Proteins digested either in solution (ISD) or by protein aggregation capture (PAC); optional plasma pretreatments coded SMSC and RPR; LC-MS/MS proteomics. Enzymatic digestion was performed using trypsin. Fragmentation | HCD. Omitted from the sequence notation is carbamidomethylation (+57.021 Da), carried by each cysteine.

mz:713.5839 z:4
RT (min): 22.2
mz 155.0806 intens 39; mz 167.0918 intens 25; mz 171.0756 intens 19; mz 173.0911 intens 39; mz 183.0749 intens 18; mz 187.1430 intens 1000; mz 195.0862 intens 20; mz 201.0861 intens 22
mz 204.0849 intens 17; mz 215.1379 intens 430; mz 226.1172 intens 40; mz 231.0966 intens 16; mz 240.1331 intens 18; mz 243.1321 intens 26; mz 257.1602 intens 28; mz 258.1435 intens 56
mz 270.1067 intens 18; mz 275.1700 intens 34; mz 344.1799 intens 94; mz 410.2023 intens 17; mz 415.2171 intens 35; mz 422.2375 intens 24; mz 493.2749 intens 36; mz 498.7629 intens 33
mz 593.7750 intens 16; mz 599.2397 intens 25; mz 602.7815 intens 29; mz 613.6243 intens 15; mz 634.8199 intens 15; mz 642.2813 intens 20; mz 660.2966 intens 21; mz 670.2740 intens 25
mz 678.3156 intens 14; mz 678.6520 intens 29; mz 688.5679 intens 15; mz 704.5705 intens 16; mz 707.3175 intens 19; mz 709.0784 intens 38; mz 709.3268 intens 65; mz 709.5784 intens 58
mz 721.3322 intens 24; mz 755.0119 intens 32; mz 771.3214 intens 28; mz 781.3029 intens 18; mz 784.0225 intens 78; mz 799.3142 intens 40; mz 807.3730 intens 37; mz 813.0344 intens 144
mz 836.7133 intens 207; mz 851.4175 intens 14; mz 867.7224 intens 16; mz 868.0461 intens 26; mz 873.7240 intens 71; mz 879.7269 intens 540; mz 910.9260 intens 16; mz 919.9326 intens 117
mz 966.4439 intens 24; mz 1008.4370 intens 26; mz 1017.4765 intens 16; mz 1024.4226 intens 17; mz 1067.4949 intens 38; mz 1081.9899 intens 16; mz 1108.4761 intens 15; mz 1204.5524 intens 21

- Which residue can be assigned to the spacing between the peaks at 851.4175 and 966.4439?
  Difference 115.0264, in line with aspartate (D) (residue mass 115.0269).

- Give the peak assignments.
  - 155.0806: int(PG)
- 167.0918: int(GH-CO)
- 173.0911: int(EA-CO)
- 183.0749: int(EA-H2O)
- 187.1430: a2
- 195.0862: int(GH)
- 201.0861: int(EA)
- 215.1379: b2
- 226.1172: int(PQ)
- 231.0966: int(TE)
- 243.1321: int(LE)
- 257.1602: y2-H2O
- 258.1435: y2-NH3
- 275.1700: y2
- 344.1799: b3
- 410.2023: int(PSPQ)
- 415.2171: b4
- 422.2375: y3
- 493.2749: y4
- 593.7750: y10-H2O++
- 602.7815: y10++
- 613.6243: y17+++
- 678.3156: y19+++
- 678.6520: y19+++ 13C
- 709.0784: p-H2O++++
- 709.3268: p-NH3++++
- 709.5784: p-NH3++++ 13C
- 721.3322: y20+++
- 755.0119: y21+++
- 784.0225: y22+++
- 807.3730: y14++
- 813.0344: y23+++
- 836.7133: y24+++
- 851.4175: y7
- 879.7269: y25+++
- 910.9260: y17-H2O++
- 919.9326: y17++
- 966.4439: y8
- 1067.4949: y9
- 1204.5524: y10

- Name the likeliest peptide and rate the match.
  1. TLEASSTEGHPGAPSPQHTDQTEAFQK	99%

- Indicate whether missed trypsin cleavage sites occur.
  None present.

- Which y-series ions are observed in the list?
  y2, y3, y4, y7, y8, y9, y10, y14, y17, y19, y20, y21, y22, y23, y24 and y25.

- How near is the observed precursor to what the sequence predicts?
  The deviation from the calculated m/z of 713.5837 is +0.3 ppm.